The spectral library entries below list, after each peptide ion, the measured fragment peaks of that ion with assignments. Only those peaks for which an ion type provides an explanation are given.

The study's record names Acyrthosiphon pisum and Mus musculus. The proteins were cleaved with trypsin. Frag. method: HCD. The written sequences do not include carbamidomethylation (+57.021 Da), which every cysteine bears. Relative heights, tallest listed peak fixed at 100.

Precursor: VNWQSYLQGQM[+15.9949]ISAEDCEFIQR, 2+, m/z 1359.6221
136.076	24	Y immonium
159.092	83	W immonium
175.119	58	y1
214.119	48	b2
251.103	14	internal SY
273.135	20	internal NW-CO
301.130	26	internal NW
303.177	38	y2
315.145	40	internal WQ
400.198	32	b3
416.262	26	y3
429.188	19	internal NWQ
563.330	43	y4
692.372	15	y5
761.328	12	b6-NH3
852.403	100	y6
967.430	45	y7
1096.472	31	y8
1167.510	41	y9
1254.542	98	y10
1367.626	38	y11
1450.663	33	y12-CH4SO
1635.743	65	y14-CH4SO
1636.746	84	y14-CH4SO isotope
1699.743	16	y14
1700.744	21	y14 isotope
1763.799	17	y15-CH4SO
1764.802	28	y15-CH4SO isotope
ID confidence: near certain, 99%

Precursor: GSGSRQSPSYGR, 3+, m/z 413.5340
112.087	12	R-NH3 immonium
117.066	35	a2
127.050	11	b2-H2O
136.076	31	Y immonium
145.061	29	b2
158.092	15	y1-NH3
175.119	37	y1
215.114	13	y2-NH3
232.140	13	y2
290.148	16	y5 2+
301.162	8	internal GSR
378.177	8	y3-NH3
395.204	34	y3
429.221	8	internal GSRQ
482.236	62	y4
519.260	13	y9 2+
538.765	25	y10-H2O 2+
547.770	100	y10 2+
561.278	8	y5-H2O
573.276	7	b6
579.288	70	y5
591.290	13	y11 2+
632.311	19	a7
642.295	9	b7-H2O
660.306	16	b7
666.321	14	y6
794.378	10	y7
ID confidence: near certain, 99%

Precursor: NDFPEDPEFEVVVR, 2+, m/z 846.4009
120.081	29	F immonium
175.119	9	y1
199.108	8	internal PE-CO
202.082	11	a2
227.103	8	internal PE
230.077	28	b2
342.129	19	internal PED
377.145	12	b3
472.324	6	y4
601.367	4	y5
602.282	4	internal PEFEV
658.330	4	y11 2+
748.434	11	y6
877.477	4	y7
974.530	100	y8
1089.557	15	y9
1218.600	11	y10
1315.653	42	y11
ID confidence: near certain, 99%